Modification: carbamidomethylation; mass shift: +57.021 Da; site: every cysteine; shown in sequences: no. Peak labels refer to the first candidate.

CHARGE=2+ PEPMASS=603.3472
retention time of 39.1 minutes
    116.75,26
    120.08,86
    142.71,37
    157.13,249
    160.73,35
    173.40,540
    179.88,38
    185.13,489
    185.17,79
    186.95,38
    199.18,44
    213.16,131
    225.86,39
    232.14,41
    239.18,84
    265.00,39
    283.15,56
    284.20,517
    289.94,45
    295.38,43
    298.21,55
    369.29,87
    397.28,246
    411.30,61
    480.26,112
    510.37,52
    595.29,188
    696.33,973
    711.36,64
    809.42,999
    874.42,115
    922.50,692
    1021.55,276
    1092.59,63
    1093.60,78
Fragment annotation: 232.14 [y2 +GR] | 480.26 [y4 +TF] | 595.29 [y5 +D] | 696.33 [y6 +T] | 809.42 [y7 +I] | 922.50 [y8 +L] | 185.13 [b2 +LA] | 284.20 [b3 +V] | 397.28 [b4 +L] | 510.37 [b5 +I] | 157.13 [a2] | 369.29 [a4] | 185.17 [internal-VL-28] | 213.16 [internal-VL] | 120.08 [immonium F]
Sequences that fit:
1) LAVLITDTFGR - 99%
PTMs: none
Formula: C55H92N14O16
Bond coverage: 7 of 10
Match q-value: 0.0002
Taxon: Ferrimicrobium acidiphilum

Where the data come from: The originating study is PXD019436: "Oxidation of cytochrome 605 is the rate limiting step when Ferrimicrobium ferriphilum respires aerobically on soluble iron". Taxon: Ferrimicrobium acidiphilum DSM 19497. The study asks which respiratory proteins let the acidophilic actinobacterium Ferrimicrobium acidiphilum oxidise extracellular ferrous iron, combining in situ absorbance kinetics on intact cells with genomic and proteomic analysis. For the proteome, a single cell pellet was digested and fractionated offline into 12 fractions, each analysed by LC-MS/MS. The proteins underwent trypsin digestion. Instrument: Orbitrap Fusion (fragmentation by HCD).